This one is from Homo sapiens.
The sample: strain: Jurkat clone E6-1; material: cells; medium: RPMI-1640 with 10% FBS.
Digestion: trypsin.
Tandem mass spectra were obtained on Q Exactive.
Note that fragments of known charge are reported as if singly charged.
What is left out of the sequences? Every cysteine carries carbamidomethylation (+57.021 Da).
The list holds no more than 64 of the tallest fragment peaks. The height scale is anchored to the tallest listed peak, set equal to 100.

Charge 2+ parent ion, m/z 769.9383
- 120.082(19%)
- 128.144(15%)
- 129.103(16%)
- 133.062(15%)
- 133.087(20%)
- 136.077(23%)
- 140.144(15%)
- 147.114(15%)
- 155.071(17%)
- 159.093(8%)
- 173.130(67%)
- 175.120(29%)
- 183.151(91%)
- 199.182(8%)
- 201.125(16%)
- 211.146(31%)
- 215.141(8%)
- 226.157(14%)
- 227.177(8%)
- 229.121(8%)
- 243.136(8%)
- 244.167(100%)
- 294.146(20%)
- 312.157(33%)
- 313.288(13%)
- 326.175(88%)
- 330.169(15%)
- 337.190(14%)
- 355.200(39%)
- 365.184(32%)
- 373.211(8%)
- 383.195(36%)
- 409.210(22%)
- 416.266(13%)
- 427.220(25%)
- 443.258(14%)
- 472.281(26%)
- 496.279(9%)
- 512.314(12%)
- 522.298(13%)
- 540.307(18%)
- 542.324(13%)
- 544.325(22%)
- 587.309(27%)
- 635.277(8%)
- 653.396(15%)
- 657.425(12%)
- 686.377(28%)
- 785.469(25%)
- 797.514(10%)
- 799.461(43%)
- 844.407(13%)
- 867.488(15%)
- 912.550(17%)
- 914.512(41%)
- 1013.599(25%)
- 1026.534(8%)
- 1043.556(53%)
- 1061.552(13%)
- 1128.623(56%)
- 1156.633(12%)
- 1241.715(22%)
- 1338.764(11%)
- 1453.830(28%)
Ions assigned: 244.167: y2, 326.175: int PLD, 173.130: a2, 1128.623: y10, 799.461: y7, 355.200: y3-H2O, 312.157: int LDT-H2O, 686.377: y6, 587.309: y5, 472.281: y4, 427.220: int PLDT, 1013.599: y9, 1241.715: y11, 540.307: int PLDTL, 912.550: y8, 129.103: y1-H2O, 201.125: b2, 147.114: y1, 330.169: int LDT, 653.396: int PLDTLL, 226.157: y2-H2O, 1338.764: y12, 373.211: y3
Best match: SLPLDTLLVDVEPK (0.99)
Calculated mass: 1537.8603 Da
Precursor error: +1.1 ppm
Cleavages seen: 12 of 13
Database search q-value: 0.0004
Protein match: Small nuclear ribonucleoprotein Sm D1 (SNRPD1, P62314)
Protein positions: 73-86
Measured neutral mass: 1537.862 Da
Peptide ends: one end was not made by the enzyme
Order not fixed by the main ion series: S1-L2